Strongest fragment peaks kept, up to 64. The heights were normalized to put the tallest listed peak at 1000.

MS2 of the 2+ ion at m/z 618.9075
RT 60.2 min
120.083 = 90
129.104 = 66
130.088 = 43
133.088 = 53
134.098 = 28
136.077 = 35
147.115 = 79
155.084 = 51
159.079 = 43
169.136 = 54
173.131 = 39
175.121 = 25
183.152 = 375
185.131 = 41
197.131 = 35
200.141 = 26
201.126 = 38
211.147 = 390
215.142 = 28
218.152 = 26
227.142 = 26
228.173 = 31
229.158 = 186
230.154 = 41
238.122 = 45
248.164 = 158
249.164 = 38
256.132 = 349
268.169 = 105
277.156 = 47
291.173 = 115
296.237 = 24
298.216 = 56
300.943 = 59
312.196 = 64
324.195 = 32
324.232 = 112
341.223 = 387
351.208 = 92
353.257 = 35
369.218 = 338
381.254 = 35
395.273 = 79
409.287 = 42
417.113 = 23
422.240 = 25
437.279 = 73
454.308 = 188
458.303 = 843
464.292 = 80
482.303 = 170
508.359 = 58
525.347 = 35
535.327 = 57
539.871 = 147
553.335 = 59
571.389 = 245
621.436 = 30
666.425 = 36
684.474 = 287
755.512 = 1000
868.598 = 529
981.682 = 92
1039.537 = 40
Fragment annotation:
* 147.12 = y1
* 248.16 = y2
* 458.30 = y4
* 571.39 = y5
* 684.47 = y6
* 755.51 = y7
* 868.60 = y8
* 981.68 = y9
* 539.87 = y10^2+
* 159.08 = b2
* 256.13 = b3
* 369.22 = b4
* 482.30 = b5
* 553.34 = b6
* 666.43 = b7
* 129.10 = y1-H2O
* 130.09 = y1-NH3
* 230.15 = y2-H2O
* 238.12 = b3-H2O
* 351.21 = b4-H2O
* 464.29 = b5-H2O
* 535.33 = b6-H2O
* 341.22 = a4
* 454.31 = a5
* 525.35 = a6
* 155.08 = internal-GP
* 183.15 = internal-PL-CO
* 185.13 = internal-IA
* 197.13 = internal-IT-H2O
* 211.15 = internal-PL
* 215.14 = internal-IT
* 268.17 = internal-GPL
* 298.22 = internal-LIA
* 312.20 = internal-PIT
* 324.23 = internal-PLI
* 381.25 = internal-GPLI
* 395.27 = internal-PLIA
* 508.36 = internal-PLIAI
Possible peptides:
  TGPLIAILPITK, probability 99%
Modified residues: none
Formula: C59H105N13O15
Mass error: +12.2 ppm
Intensity explained: 85%
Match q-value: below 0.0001
Protein match: Cys-tRNA(Pro)/Cys-tRNA(Cys) deacylase (KII88_08420, A0AB35G1B2)
Residues: 62-73
Observed mass: 1235.800 Da
Residues the ladder does not order: T1-G2, P9-I10

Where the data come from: Sample details: material: bacterial cells; medium: meat simulation medium; time: exponential growth phase. Proteolytic enzyme: trypsin. Fragmentation: HCD; instrument: Q Exactive HF-X.